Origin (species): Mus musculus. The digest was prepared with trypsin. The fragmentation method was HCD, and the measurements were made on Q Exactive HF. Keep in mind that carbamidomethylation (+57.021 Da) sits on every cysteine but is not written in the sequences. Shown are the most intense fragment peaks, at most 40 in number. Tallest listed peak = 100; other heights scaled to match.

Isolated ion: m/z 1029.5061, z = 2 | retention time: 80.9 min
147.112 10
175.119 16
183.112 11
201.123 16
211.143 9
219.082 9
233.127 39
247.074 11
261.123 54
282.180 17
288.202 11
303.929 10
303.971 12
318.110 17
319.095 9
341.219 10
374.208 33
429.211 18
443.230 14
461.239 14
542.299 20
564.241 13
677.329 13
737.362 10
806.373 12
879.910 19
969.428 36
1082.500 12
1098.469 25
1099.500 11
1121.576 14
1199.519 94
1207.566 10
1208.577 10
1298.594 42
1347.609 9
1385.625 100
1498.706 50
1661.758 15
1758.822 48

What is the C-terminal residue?
Arginine, R.

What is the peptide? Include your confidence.
1) LSVPYLSVTEYEIMEER (99%)

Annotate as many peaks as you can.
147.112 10 none
175.119 16 y1
183.112 11 b2-H2O
201.123 16 b2
211.143 9 none
219.082 9 none
233.127 39 int(PY-CO)
247.074 11 none
261.123 54 int(PY)
282.180 17 b3-H2O
288.202 11 none
303.929 10 none
303.971 12 none
318.110 17 none
319.095 9 none
341.219 10 none
374.208 33 int(PYL)
429.211 18 none
443.230 14 none
461.239 14 int(PYLS)
542.299 20 b5-H2O
564.241 13 y4
677.329 13 y5
737.362 10 none
806.373 12 y6
879.910 19 y14^2
969.428 36 y7
1082.500 12 none
1098.469 25 y8
1099.500 11 none
1121.576 14 none
1199.519 94 y9
1207.566 10 none
1208.577 10 none
1298.594 42 y10
1347.609 9 none
1385.625 100 y11
1498.706 50 y12
1661.758 15 y13
1758.822 48 y14

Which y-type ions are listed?
y1, y4, y5, y6, y7, y8, y9, y10, y11, y12, y13 and y14.